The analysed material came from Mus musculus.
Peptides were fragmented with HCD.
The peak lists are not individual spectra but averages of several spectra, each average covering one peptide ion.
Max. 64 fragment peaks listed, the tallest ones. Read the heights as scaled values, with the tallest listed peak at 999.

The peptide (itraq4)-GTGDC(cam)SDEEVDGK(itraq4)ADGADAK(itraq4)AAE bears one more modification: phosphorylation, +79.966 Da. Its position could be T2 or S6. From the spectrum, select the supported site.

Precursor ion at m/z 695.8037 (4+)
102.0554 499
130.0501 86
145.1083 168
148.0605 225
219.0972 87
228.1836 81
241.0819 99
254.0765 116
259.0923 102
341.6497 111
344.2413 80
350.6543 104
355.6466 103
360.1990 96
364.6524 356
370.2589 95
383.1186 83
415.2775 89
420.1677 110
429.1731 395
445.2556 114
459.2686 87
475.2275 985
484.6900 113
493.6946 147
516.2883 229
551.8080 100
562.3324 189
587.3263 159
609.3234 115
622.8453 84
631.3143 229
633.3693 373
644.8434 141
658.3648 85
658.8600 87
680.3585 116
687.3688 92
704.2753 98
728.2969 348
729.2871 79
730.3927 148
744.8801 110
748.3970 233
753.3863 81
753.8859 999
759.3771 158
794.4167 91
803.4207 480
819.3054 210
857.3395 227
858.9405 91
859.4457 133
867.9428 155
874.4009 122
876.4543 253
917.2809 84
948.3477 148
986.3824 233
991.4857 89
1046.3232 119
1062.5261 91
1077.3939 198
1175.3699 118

The modified residue is S6: (itraq4)-GTGDC(cam)S(ph)DEEVDGK(itraq4)ADGADAK(itraq4)AAE. Compatible with b3 at 360.1990 and b4 at 475.2275: S6. Not compatible: T2.

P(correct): 99%
Peaks accounted for: 753.8859 (y13++), 475.2275 (b4), 102.0554 (Imm-E), 803.4207 (y14++), 633.3693 (y5), 876.4543 (y8), 748.3970 (y6), 516.2883 (internal-DGK(itraq4)A), 148.0605 (y1), 819.3054 (b7-H3PO4), 1077.3939 (b9-H3PO4), 562.3324 (y4), 145.1083 (intact tag), 867.9428 (y15++), 948.3477 (b8-H3PO4), 730.3927 (y6-H2O), 859.4457 (y15-H2O++ isotope), 1046.3232 (b8), 1175.3699 (b9), 445.2556 (internal-DGK(itraq4)), 744.8801 (y13-H2O++), 259.0923 (internal-EE), 241.0819 (internal-EE-H2O), 704.2753 (b6-H3PO4), 360.1990 (b3), 687.3688 (y12-H2O++), 858.9405 (y15-H2O++), 794.4167 (y14-H2O++), 1062.5261 (y10), 991.4857 (y9), 415.2775 (internal-AK(itraq4)A), 658.8600 (y11-H2O++), 459.2686 (internal-K(itraq4)AD), 219.0972 (y2), 130.0501 (y1-H2O), 917.2809 (b7), 344.2413 (internal-K(itraq4)A)